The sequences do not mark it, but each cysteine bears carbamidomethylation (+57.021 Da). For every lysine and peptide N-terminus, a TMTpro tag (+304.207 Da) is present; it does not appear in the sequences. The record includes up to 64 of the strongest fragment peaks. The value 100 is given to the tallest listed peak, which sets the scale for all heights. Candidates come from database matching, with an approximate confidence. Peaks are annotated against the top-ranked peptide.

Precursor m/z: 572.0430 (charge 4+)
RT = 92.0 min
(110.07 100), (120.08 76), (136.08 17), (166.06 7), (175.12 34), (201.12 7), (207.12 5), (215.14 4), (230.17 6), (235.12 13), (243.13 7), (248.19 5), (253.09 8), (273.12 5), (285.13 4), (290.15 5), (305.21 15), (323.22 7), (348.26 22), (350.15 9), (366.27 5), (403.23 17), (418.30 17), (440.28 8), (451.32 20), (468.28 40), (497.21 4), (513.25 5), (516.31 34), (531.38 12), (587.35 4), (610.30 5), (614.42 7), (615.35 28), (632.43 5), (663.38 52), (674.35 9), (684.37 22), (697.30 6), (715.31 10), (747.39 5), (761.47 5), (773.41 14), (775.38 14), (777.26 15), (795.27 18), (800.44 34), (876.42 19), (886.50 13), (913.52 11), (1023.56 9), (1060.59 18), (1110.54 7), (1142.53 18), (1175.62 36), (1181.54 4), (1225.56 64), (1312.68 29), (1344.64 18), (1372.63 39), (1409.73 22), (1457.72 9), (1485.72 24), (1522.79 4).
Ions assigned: y1 +R (175.12), y2 +D (290.15), y3 +L (403.23), y4 +L (516.31), y5 +F (663.38), y6 +H (800.44), y7 +L (913.52), y8 +F (1060.59), y9 +D (1175.62), y10 +H (1312.68), y11 +P (1409.73), b1 +Y (468.28), b2 +F (615.35), b3 +C (775.38), b4 +T (876.42), b6 +PH (1110.54), b7 +D (1225.56), b8 +F (1372.63), b9 +L (1485.72), y2-NH3 (273.12), a1 (440.28), a2 (587.35), a3 (747.39), a8 (1344.64), a9 (1457.72), internal-PH-CO (207.12), internal-PH (235.12), internal-HD (253.09), internal-HF (285.13), internal-PHD (350.15), internal-PHDF (497.21), internal-HDFL (513.25), internal-PHDFL (610.30), imm. H (110.07), imm. F (120.08), imm. Y (136.08), intact tag (305.21)
Candidate sequences: {"YFCTPHDFLHFLLDR": 0.99}
PTMs: only the fixed ones | Explained intensity: 75% | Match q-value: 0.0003 | Protein: Kinase non-catalytic C-lobe domain-containing protein 1 (Kndc1, D4A8Q2) | Taxon: Rattus norvegicus

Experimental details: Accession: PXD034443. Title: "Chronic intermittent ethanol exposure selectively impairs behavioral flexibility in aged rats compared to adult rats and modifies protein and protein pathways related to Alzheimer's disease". The biological material was derived from Rattus norvegicus. Sample conditions: material: hippocampus; time: young adult (8 weeks old at start); tmt mix: ethanol gavage and water gavage rats; fraction: 19. The digestion used trypsin. What were the spectra measured on? Q Exactive HF.